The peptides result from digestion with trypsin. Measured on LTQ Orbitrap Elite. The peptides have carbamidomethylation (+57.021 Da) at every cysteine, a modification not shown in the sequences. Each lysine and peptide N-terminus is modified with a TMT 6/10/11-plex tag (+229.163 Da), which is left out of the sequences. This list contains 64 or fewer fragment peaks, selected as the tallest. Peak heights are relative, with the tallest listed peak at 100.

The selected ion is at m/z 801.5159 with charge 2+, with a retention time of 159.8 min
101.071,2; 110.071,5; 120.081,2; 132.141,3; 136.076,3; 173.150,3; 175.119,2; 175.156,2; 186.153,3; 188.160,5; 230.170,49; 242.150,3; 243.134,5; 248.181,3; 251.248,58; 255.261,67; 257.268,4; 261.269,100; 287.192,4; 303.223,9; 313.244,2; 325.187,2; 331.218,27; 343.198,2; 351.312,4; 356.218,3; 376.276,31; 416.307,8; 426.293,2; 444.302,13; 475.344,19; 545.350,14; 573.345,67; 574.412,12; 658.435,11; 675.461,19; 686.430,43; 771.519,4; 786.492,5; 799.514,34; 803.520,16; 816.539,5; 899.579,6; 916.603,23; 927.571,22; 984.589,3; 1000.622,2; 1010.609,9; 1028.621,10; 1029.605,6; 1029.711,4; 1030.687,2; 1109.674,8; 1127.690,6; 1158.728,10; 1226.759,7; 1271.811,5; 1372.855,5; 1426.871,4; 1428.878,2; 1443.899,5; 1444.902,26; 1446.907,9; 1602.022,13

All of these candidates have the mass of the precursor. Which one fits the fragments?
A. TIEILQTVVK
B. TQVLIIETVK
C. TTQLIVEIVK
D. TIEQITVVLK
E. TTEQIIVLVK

Choice A (TIEILQTVVK). Totals of matched b and y ions: 17 for A, 6 for B, 8 for C, 7 for D and 6 for E.

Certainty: 99%
What each peak is:
* 101.07 = Imm-Q
* 230.17 = cleaved tag
* 242.15 = internal LQ
* 243.13 = internal IE
* 303.22 = a1
* 325.19 = internal LQT-H2O
* 331.22 = b1
* 343.20 = internal LQT
* 356.22 = internal IEI
* 376.28 = y1
* 416.31 = a2
* 426.29 = b2-H2O
* 444.30 = b2
* 475.34 = y2
* 545.35 = a3
* 573.35 = b3
* 574.41 = y3
* 658.44 = y4-NH3
* 675.46 = y4
* 686.43 = b4
* 771.52 = a5
* 786.49 = y5-NH3
* 799.51 = b5
* 803.52 = y5
* 899.58 = y6-NH3
* 916.60 = y6
* 927.57 = b6
* 1000.62 = a7
* 1010.61 = b7-H2O
* 1028.62 = b7
* 1109.67 = b8-H2O
* 1127.69 = b8
* 1158.73 = y8
* 1226.76 = b9
* 1271.81 = y9
* 1602.02 = p